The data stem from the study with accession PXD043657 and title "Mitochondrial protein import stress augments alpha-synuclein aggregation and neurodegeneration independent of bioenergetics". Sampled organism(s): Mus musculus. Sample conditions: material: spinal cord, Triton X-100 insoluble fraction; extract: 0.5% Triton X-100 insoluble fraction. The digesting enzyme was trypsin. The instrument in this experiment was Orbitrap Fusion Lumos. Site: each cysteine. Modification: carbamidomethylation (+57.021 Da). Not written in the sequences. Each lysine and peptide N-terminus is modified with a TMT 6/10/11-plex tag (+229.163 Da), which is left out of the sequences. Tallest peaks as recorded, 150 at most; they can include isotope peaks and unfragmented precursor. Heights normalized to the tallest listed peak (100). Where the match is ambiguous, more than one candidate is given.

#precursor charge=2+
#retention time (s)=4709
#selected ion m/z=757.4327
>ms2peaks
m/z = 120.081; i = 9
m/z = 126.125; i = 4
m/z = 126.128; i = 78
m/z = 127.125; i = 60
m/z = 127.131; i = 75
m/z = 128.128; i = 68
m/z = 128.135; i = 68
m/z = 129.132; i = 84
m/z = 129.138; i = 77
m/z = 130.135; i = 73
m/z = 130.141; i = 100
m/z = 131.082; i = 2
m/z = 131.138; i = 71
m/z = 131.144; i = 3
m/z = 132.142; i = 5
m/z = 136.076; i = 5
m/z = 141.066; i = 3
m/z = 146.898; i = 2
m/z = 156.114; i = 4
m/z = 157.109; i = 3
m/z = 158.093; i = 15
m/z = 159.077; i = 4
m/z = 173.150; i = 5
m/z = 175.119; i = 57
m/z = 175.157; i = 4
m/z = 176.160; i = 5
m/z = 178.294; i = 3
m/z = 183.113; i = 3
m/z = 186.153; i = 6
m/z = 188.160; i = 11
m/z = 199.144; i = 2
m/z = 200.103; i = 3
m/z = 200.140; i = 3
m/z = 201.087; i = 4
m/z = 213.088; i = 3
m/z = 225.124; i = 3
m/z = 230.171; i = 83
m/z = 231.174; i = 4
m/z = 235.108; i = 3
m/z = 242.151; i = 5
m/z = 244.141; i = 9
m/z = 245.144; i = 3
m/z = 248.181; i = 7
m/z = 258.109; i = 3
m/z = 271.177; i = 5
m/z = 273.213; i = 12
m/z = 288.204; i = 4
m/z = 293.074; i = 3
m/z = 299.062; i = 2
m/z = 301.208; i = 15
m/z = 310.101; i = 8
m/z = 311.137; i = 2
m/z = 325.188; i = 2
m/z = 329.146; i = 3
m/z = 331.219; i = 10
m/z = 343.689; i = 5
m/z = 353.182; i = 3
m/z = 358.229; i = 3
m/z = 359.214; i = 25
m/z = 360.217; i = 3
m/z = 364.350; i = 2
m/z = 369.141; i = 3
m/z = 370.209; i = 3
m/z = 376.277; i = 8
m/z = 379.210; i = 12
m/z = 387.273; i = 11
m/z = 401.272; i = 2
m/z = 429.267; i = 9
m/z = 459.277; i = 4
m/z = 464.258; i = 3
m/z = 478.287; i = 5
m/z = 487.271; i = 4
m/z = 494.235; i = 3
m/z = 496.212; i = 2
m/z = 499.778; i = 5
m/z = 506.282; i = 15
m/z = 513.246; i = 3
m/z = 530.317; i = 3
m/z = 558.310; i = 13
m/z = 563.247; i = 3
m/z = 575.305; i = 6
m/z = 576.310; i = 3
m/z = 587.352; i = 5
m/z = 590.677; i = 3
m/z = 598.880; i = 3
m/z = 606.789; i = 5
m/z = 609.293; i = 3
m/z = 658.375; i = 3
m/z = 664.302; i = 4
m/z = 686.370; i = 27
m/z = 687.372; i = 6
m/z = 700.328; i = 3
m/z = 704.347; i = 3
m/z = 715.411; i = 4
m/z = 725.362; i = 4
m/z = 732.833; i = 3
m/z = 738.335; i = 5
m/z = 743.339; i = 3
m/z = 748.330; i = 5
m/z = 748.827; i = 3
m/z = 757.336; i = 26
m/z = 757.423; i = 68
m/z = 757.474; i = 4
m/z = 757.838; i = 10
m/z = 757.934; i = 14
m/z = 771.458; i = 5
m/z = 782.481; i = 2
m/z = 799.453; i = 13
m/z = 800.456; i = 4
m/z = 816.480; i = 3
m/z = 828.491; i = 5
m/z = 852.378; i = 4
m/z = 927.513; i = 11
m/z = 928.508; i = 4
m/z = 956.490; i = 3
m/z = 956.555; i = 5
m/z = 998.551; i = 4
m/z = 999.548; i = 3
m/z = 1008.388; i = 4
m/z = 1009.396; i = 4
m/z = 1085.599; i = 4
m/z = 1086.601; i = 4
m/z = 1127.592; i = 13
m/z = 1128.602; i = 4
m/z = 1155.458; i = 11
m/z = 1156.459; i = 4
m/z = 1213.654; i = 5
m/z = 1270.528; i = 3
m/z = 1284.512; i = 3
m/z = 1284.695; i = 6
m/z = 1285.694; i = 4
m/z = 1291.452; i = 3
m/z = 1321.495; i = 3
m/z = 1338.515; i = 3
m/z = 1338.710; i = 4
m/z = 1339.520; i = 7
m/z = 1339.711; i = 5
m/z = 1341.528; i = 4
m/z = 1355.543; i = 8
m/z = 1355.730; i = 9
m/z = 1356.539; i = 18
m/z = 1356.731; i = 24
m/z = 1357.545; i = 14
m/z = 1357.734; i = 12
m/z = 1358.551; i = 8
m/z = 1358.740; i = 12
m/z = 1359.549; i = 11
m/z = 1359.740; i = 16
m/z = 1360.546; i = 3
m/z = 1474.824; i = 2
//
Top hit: AQEQLQAEVLR, probability 99%
Theoretical neutral mass: 1512.8463 Da
Precursor error: +3.0 ppm
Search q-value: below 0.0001
Species: Mus musculus
Neutral mass: 1512.851 Da
Stretches of unproven order: none
Marked peaks: {"126.13": "reporter ion", "126.13": "reporter ion", "127.13": "reporter ion", "127.13": "reporter ion", "128.13": "reporter ion", "128.14": "reporter ion", "129.13": "reporter ion", "129.14": "reporter ion", "130.14": "reporter ion", "130.14": "reporter ion", "131.14": "reporter ion", "131.14": "reporter ion", "132.14": "reporter ion isotope", "157.11": "y_1-18", "158.09": "y_1-17", "175.12": "y_1", "230.17": "cleaved tag", "231.17": "cleaved tag isotope", "271.18": "y_2-17", "273.21": "a_1", "288.20": "y_2", "301.21": "b_1", "311.14": "int(QAE-18)", "329.15": "int(QAE)", "370.21": "int(QLQ)", "387.27": "y_3", "401.27": "a_2", "429.27": "b_2", "530.32": "a_3", "558.31": "b_3", "587.35": "y_5", "658.38": "a_4", "686.37": "b_4", "687.37": "b_4 isotope", "715.41": "y_6", "771.46": "a_5", "799.45": "b_5", "800.46": "b_5 isotope", "828.49": "y_7", "927.51": "b_6", "928.51": "b_6 isotope", "956.56": "y_8", "998.55": "b_7", "999.55": "b_7 isotope", "1085.60": "y_9", "1086.60": "y_9 isotope", "1127.59": "b_8", "1128.60": "b_8 isotope", "1213.65": "y_10"}